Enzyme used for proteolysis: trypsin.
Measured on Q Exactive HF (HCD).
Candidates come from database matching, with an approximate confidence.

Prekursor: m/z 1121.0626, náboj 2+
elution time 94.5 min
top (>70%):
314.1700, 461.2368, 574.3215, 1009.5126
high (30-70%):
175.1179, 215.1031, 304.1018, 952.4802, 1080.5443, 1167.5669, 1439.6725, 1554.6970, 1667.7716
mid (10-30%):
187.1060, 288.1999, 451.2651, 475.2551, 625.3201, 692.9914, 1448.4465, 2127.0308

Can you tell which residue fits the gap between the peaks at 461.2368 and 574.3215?
The gap comes to 113.0847. The residue that fits is leucine or isoleucine (L/I), residue mass 113.0841.

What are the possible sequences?
DVVFLIDGSQSAGPEFQYIR
Probability: 0.99

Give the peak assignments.
y1 175.12, y2 288.20, y3 451.27, y7 952.48, y8 1009.51, y9 1080.54, y10 1167.57, y13 1439.67, y14 1554.70, y15 1667.77, b2 215.10, b3 314.17, b4 461.24, b5 574.32, a2 187.11

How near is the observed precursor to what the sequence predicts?
The theoretical m/z is 1121.0630, which gives an error of -0.3 ppm.

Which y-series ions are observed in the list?
y1, y2, y3, y7, y8, y9, y10, y13, y14 and y15.

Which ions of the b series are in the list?
b2, b3, b4 and b5.